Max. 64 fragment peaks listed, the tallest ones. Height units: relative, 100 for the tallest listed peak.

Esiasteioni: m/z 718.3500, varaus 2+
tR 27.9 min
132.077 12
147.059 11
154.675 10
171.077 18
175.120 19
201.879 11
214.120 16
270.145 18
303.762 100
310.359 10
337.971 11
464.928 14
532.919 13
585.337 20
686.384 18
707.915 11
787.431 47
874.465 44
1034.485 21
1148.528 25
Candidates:
#1 STVNC[Carbamidomethyl]STTPIAER (0.99)
Modified residues: carbamidomethylation on C5 | Chemical formula: C57H98N18O23S | Calculated monoisotopic mass: 1434.6773 Da | Mass error: +5.7 ppm | Explained intensity: 50% | Bonds covered: 6 of 12
Fragment assignments: 787.43 y(7), 874.47 y(8), 1148.53 y(10), 585.34 y(5), 175.12 y(1), 270.15 b(3)-H2O, 171.08 b(2)-H2O, 686.38 y(6), 214.12 internal-VN

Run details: Sample species: Equus caballus. Experimental condition: material: dental pulp of cheek tooth; extract: guanidine hydrochloride extract. The protein sample was treated with trypsin for digestion. The measurements were made on Q Exactive HF.